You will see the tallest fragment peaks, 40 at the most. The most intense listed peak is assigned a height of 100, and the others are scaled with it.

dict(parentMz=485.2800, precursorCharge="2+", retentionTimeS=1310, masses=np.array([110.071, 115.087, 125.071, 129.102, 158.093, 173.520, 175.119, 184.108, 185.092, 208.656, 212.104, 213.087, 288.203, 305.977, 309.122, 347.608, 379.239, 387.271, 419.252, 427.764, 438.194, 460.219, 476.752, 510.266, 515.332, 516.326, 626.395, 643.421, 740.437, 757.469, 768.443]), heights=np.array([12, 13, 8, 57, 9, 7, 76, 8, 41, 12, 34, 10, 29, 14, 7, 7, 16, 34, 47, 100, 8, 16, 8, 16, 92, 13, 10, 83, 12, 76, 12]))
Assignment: DPNKQVIR, very high
Mods: none
From protein: Eukaryotic translation initiation factor 3 subunit D (EIF3D, O15371)
Taxon: Homo sapiens
Measured neutral mass: 968.545 Da
Order not shown by the fragments: none
Marked peaks: 175.119 y1; 288.203 y2; 387.271 y3; 515.332 y4; 643.421 y5; 757.469 y6; 379.239 y6^2+; 427.764 y7^2+; 213.087 b2; 158.093 y1-NH3; 626.395 y5-NH3; 740.437 y6-NH3; 419.252 y7-NH3^2+; 309.122 b3-H2O; 438.194 b4-NH3; 185.092 a2; 184.108 internal PN-CO; 212.104 internal PN

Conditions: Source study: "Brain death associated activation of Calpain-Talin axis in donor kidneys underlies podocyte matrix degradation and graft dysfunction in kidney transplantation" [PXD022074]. Species sampled: Homo sapiens. Sample details: run type: fraction series; material: kidney cortex biopsy, pooled; fraction: gel slice 11. The protease used was trypsin. MS/MS acquired on Q Exactive HF.